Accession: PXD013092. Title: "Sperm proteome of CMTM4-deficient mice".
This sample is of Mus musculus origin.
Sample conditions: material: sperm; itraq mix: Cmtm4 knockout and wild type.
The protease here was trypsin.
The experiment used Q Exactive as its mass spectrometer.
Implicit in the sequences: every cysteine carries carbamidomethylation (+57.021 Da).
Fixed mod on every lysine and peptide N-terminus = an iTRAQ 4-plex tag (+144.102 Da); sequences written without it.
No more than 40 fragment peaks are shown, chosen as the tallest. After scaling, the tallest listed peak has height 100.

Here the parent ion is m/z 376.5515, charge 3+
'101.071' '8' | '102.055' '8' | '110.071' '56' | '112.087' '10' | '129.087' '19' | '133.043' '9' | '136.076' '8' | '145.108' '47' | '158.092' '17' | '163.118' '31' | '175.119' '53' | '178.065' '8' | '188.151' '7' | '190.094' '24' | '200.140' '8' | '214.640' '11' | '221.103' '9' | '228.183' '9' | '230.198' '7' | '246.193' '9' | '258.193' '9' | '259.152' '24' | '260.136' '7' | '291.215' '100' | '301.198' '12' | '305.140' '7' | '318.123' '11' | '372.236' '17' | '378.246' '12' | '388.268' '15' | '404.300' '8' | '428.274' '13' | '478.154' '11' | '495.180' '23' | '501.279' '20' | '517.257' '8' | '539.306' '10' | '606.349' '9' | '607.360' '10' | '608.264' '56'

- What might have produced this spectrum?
  NLEAQHK 90%

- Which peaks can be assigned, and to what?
  101.071 [Q immonium]; 102.055 [E immonium]; 110.071 [H immonium]; 145.108 [cleaved tag]; 214.640 [y(2)++]; 259.152 [b(1)]; 291.215 [y(1)]; 372.236 [b(2)]; 428.274 [y(2)]; 501.279 [b(3)]; 539.306 [y(3)-NH3]

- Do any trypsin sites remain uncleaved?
  Missed cleavages: none.

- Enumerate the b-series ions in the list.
  b1, b2 and b3.